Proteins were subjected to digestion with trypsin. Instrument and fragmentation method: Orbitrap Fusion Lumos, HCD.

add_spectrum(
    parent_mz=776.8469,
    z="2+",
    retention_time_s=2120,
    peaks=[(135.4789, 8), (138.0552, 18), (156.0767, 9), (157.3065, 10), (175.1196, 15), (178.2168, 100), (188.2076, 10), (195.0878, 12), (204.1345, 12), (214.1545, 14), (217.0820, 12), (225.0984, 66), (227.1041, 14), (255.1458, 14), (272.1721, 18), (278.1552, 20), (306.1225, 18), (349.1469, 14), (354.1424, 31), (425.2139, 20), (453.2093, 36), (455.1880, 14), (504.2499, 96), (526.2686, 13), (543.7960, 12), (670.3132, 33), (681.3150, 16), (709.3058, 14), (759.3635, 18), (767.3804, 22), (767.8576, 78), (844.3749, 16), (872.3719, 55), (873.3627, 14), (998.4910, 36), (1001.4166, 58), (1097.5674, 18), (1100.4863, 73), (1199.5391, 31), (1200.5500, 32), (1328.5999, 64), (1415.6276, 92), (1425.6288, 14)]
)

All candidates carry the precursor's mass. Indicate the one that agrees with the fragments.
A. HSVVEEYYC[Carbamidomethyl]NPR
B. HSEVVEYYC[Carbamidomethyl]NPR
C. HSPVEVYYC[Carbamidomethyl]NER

B (HSEVVEYYC[Carbamidomethyl]NPR). Series b and y, matched ions: 10 for A, 14 for B and 4 for C.

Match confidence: firm, 99%
What each peak is: y(1) = 175.1196; internal-SE = 217.0820; b(2) = 225.0984; y(2)-NH3 = 255.1458; y(2) = 272.1721; b(3) = 354.1424; a(4) = 425.2139; b(4) = 453.2093; b(6) = 681.3150; y(5) = 709.3058; b(7) = 844.3749; y(6) = 872.3719; y(7) = 1001.4166; y(8) = 1100.4863; y(9) = 1199.5391; y(9) 13C = 1200.5500; y(10) = 1328.5999; y(11) = 1415.6276